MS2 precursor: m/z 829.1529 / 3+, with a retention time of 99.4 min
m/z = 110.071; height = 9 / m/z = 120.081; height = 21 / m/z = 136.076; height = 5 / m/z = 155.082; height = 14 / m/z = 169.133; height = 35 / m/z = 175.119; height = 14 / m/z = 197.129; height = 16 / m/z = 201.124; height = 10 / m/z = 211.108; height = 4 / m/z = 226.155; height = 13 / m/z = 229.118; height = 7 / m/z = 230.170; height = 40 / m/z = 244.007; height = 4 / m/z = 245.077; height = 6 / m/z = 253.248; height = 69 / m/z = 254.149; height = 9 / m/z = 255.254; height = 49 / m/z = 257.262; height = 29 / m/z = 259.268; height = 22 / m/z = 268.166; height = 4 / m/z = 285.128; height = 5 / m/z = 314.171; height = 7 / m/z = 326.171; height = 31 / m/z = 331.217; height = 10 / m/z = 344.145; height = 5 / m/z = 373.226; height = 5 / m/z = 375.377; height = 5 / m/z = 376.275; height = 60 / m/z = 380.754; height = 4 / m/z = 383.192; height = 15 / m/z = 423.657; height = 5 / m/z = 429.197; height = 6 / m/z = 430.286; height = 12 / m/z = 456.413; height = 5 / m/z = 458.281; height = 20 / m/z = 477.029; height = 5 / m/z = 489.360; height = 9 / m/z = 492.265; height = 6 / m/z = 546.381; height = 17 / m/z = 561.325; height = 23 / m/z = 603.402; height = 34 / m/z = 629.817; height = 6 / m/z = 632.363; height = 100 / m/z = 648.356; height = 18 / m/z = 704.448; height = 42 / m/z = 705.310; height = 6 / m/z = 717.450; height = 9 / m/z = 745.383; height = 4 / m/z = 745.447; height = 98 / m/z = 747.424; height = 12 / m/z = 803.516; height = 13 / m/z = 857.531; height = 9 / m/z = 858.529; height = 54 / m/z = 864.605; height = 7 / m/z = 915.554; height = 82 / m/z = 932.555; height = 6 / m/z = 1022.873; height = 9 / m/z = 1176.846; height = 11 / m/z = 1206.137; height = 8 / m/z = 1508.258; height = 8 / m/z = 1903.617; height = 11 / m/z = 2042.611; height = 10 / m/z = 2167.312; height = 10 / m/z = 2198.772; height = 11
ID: (tmt)-TVMAILGPVEVVDEVTGGLK(tmt)
Chance of being right: 0.99
Also possible: none close
Modifications: a TMT 6/10/11-plex tag on the N-terminus and a TMT 6/10/11-plex tag on K20 | Chemical formula: C106[13C]8H195N23[15N]2O33S | Share of listed intensity explained: 64% | Bond coverage: 14 of 19 | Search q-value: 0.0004 | Protein match: peptidyl-tRNA hydrolase (KIW84_074054, A0A9D4VR98) | Protein positions: 171-190 | Observed mass: 2484.437 Da
Peaks accounted for: 632.363 b4 | 745.447 b5 | 915.554 b7 | 376.275 y1 | 858.529 b6 | 704.448 y5 | 230.170 cleaved tag | 169.133 internal PV-CO | 603.402 y4 | 326.171 internal PVE | 561.325 b3 | 546.381 y3 | 197.129 internal PV | 383.192 internal GPVE | 155.082 internal GP | 803.516 y6 | 430.286 b2 | 331.217 b1 | 201.124 internal VT | 489.360 y2 | 717.450 a5 | 254.149 internal GPV | 314.171 internal VVD | 229.118 internal VE | 245.077 internal DE | 932.555 y7 | 344.145 internal VDE | 268.166 internal LGP | 211.108 internal VE-H2O

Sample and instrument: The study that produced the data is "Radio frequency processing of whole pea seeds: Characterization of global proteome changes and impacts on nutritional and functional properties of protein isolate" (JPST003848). The sample derives from Lathyrus oleraceus subsp. oleraceus. Recorded for this sample: material: seed protein isolate. The peptides result from digestion with trypsin. Measured on Q Exactive.